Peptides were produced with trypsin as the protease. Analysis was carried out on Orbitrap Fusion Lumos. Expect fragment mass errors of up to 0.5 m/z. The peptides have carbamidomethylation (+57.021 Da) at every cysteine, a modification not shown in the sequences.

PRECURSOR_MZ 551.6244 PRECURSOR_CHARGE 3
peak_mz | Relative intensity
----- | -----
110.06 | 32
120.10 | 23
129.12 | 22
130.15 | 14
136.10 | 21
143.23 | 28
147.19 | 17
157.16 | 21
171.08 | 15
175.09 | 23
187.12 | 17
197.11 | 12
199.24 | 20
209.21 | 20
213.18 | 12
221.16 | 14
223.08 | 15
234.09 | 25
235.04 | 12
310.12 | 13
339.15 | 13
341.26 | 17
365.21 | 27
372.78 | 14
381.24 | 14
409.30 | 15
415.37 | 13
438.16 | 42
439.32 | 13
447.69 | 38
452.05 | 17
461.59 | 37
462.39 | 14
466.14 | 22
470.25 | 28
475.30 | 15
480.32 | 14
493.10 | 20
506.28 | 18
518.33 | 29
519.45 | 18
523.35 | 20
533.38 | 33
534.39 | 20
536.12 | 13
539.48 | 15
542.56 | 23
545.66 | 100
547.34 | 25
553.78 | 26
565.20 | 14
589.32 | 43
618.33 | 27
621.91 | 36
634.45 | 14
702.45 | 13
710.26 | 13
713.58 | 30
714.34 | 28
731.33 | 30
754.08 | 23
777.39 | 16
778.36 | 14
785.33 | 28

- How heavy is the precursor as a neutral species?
  1651.851 Da; that is (m/z − 1.00728) times 3.

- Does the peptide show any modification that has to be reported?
  The answer is no.

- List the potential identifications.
  VEVRDDAHLAALESK (0.99)

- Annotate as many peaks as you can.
    545.66 parent-H2O³⁺
  589.32 b11²⁺
  461.59 b8²⁺
  110.06 imm(H)
  731.33 y7
  518.33 b9²⁺
  785.33 b7
  470.25 y9²⁺
  618.33 y6
  553.78 b10²⁺
  547.34 y5
  234.09 y2
  754.08 b14²⁺
  129.12 y1-H2O
  147.19 y1
  777.39 y14²⁺
  710.26 b13²⁺

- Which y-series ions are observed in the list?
  y1, y2, y5, y6, y7, y9 and y14.

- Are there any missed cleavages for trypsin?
  The sequence shows 1: after R4.